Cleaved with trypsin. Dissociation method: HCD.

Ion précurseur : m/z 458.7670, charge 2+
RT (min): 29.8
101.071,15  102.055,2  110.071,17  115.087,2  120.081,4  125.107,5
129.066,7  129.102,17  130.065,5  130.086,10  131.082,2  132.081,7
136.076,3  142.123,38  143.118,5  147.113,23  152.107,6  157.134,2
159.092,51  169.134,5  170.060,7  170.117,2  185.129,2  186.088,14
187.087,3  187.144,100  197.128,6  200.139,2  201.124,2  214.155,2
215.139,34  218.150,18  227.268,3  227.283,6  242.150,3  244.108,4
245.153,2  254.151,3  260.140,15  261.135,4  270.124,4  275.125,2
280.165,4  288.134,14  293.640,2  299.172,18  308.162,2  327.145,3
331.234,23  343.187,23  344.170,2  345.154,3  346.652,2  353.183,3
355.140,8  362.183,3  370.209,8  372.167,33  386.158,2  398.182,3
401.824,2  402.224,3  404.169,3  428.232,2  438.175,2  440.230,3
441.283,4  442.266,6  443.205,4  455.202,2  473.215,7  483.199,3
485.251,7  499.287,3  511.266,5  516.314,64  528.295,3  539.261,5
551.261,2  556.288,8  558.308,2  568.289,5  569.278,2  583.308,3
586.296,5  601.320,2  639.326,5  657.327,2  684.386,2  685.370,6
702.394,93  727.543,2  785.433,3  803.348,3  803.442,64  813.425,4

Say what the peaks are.
147.11	y1+ +K
218.15	y2+ +A
331.23	y3+ +L
516.31	y5+ +GQ
702.39	y6+ +W
803.44	y7+ +T
402.22	y7++
215.14	b2+ +IT
586.30	b5+ +WGQ
129.10	y1-H2O+
130.09	y1-NH3+
200.14	y2-H2O+
201.12	y2-NH3+
441.28	y4-H2O+
442.27	y4-NH3+
499.29	y5-NH3+
685.37	y6-NH3+
343.19	y6-NH3++
785.43	y7-H2O+
197.13	b2-H2O+
440.23	b4-H2O+
568.29	b5-H2O+
569.28	b5-NH3+
187.14	a2+
558.31	a5+
157.13	int. LA-CO
185.13	int. LA
186.09	int. GQ
214.16	int. QL-CO
242.15	int. QL
244.11	int. WG
260.14	int. TW-CO
270.12	int. TW-H2O
288.13	int. TW
299.17	int. GQL
327.15	int. TWG-H2O
345.15	int. TWG
370.21	int. GQLA
372.17	int. WGQ
473.22	int. TWGQ
485.25	int. WGQL
101.07	imm(Q)
159.09	imm(W)

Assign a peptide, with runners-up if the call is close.
ITWGQLAK
Assignment confidence: 0.99

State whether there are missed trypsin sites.
Count: 0.

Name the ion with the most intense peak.
The peak at m/z 187.144 is the ion a2+, which here means the first 2 residues (IT), charge 1+, minus CO.

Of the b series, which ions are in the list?
b2 and b5.